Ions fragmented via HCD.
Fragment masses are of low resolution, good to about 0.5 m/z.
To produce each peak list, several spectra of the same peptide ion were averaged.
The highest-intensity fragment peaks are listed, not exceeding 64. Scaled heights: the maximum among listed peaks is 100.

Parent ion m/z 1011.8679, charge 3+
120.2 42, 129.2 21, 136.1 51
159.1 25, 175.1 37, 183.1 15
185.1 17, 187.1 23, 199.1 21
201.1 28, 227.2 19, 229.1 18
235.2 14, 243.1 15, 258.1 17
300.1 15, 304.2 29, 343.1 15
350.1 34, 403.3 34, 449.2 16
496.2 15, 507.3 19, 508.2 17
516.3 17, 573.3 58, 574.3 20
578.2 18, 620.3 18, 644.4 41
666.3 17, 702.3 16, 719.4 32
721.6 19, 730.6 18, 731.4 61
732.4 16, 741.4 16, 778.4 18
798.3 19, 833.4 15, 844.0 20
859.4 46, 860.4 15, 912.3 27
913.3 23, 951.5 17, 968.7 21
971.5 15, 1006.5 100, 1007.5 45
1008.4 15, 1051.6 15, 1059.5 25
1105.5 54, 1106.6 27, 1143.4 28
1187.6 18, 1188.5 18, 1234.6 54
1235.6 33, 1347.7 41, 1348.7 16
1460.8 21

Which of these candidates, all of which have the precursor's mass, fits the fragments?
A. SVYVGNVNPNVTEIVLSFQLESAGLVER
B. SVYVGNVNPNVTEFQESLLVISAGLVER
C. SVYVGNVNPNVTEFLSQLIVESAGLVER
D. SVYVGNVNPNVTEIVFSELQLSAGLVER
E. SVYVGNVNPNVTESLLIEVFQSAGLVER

E, namely SVYVGNVNPNVTESLLIEVFQSAGLVER. Looking at matched b and y ions, we get 15 for A, 14 for B, 15 for C, 14 for D and 21 for E.

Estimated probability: 0.99
Annotation:
mz,ion
1006.5,y9
731.4,y7
573.3,y5
1105.5,y10
1234.6,y11
136.1,immonium Y
859.4,y8
1007.5,y9 iso1
120.2,immonium F
1347.7,y12
644.4,y6
175.1,y1
403.3,y3
350.1,b3
1235.6,y11 iso1
719.4,b7
304.2,y2
1106.6,y10 iso1
159.1,a2
187.1,b2
1460.8,y13
844.0,b16(2+)
574.3,y5 iso1
778.4,b15-H2O(2+) or y14-H2O(2+)
620.3,b6
516.3,y4
1348.7,y12 iso1
702.3,b7-NH3
732.4,y7 iso1
449.2,b4
860.4,y8 iso1
833.4,b8